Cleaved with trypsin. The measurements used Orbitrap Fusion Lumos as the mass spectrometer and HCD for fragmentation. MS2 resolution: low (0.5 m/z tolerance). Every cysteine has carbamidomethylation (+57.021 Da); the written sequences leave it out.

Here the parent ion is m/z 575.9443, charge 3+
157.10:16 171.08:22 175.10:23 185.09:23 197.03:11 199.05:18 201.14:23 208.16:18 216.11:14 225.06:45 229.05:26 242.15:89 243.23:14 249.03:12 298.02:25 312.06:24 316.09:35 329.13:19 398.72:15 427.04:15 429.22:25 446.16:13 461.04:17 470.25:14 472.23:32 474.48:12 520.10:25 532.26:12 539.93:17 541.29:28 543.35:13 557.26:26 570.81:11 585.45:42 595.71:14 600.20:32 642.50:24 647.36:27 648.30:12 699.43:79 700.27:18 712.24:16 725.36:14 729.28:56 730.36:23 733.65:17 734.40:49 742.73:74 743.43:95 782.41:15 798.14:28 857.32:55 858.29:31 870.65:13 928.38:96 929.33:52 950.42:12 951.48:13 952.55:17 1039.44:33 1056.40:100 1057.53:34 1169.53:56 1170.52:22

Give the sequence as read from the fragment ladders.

Precursor m/z 575.9443, charge 3+, neutral mass 1724.811 Da.

Beginning at water plus a proton (19.018), read the y ions from the C-terminus:
y1 175.10: +156.08 = R
y2 312.06: +136.96 = H
y3 472.23: +160.17 = C(+57.02)
y4 600.20: +127.97 = K/Q
y5 729.28: +129.08 = E
y6 857.32: +128.04 = K/Q
y7 928.38: +71.06 = A
y8 1056.40: +128.02 = K/Q
y9 1169.53: +113.13 = L/I
Subtract the last y ion from the whole peptide (MH+): 556.29 = a stretch of undetermined residues

Here is the b series, read from the N-terminus and starting from a proton (1.007):
b2 242.15: +241.14 = perhaps K/Q + L/I (order unknown)
b3 329.13: +86.98 = S
b5 557.26: +228.13 = perhaps D + L/I, or E + V, or M + P, or N + N (order unknown)

So far the sequence reads {241.14}S{228.13}L(K/Q)A(K/Q)E(K/Q)CHR, with masses in place of the unread parts. Mass does not tell L from I, so L stands for either.

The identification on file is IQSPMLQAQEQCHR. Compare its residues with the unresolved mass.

Gap 241.14 -> IQ (241.143)
Gap 228.13 -> PM (228.093)
The whole peptide comes to 1724.809 Da, against 1724.811 measured.

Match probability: 0.99
Fragment ions: 1056.40 = y8+, 928.38 = y7+, 242.15 = b2+, 699.43 = y11++, 742.73 = y12++, 1169.53 = y9+, 729.28 = y5+, 857.32 = y6+, 929.33 = y7+ isotope, 225.06 = b2-NH3+, 585.45 = y9++, 1057.53 = y8+ isotope, 600.20 = y4+, 472.23 = y3+, 858.29 = y6+ isotope, 557.26 = b5+, 429.22 = y6++, 312.06 = y2+, 730.36 = y5+ isotope, 175.10 = y1+, 1170.52 = y9+ isotope, 329.13 = b3+, 712.24 = y5-NH3+